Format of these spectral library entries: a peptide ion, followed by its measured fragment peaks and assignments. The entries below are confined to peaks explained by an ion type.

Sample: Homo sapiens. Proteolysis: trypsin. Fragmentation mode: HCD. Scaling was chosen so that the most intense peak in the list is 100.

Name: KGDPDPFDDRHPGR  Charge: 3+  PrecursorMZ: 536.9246
548.7708 [100] "y9++"
654.8113 [46] "y11++"
369.1954 [39] "y6++"
301.1520 [17] "b3"
311.6814 [16] "y5++"
531.2482 [15] "parent-NH3+++"
513.2319 [15] "b5"
741.3354 [12] "y13++ 13C"
740.8329 [12] "y13++"
872.3759 [8] "b8"
213.0875 [8] "int DP"
284.1241 [7] "b3-NH3"
540.2605 [7] "y9-NH3++"
466.2540 [6] "y4"
539.7654 [5] "y9-H2O++"
175.1192 [5] "y1"
329.1944 [5] "y3"
645.8023 [5] "y11-H2O++"
496.2066 [4] "b5-NH3"
185.0931 [4] "int DP-CO"
622.3575 [4] "y5"
169.0981 [4] "b2-NH3"
712.3220 [3] "y12++"
687.2649 [3] "int PDPFDD"
360.1541 [2] "int DPF"
Conf.: 0.99

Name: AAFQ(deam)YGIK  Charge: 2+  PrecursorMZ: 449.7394
120.0819 [100] "imm. F"
480.2852 [73] "y4"
115.0877 [62] "a2"
756.3984 [57] "y6"
609.3295 [36] "y5"
143.0826 [28] "b2"
249.1250 [24] "int FQ(deam)-CO"
277.1203 [23] "int FQ(deam)"
147.1138 [23] "y1"
317.2206 [23] "y3"
129.1033 [21] "y1-H2O"
130.0873 [15] "y1-NH3"
497.2064 [11] "int FQ(deam)YG"
827.4377 [11] "y7"
191.1192 [11] "int AF-CO"
260.1985 [8] "y2"
350.1372 [7] "int Q(deam)YG"
136.0767 [7] "imm. Y"
221.0928 [5] "int YG"
219.1145 [3] "int AF"
440.1854 [3] "int FQ(deam)Y"
242.1879 [3] "y2-H2O"
334.1761 [2] "int YGI"
Conf.: 0.99

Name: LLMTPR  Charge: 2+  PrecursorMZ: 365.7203
504.2638 [100] "y4"
199.1820 [61] "a2"
486.2535 [41] "y4-H2O"
617.3494 [26] "y5"
255.1470 [25] "y2-NH3"
175.1204 [16] "y1"
227.1774 [13] "b2"
272.1741 [10] "y2"
373.2218 [10] "y3"
158.0935 [2] "y1-NH3"
599.3386 [2] "y5-H2O"
355.2097 [2] "y3-H2O"
112.0883 [2] "imm. R-NH3"
356.1928 [2] "y3-NH3"
157.1096 [1] "y1-H2O"
Conf.: 0.99